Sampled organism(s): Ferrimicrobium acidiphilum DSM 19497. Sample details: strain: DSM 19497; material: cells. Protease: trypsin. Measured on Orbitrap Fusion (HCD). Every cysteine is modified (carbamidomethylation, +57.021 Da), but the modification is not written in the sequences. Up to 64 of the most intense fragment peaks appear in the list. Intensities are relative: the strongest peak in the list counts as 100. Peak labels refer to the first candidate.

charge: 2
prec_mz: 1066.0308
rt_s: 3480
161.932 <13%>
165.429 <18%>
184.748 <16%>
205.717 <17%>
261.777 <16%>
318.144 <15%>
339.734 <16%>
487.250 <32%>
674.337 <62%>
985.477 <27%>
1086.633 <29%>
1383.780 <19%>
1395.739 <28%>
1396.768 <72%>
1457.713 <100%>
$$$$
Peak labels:
- 674.34: y5
- 985.48: y8
- 1457.71: b14
Top candidate: VAMVTTAPFDLPVDPECLR
Assignment confidence: weak, 60%
Lower-ranked matches: none
Neutral mass: 2130.047 Da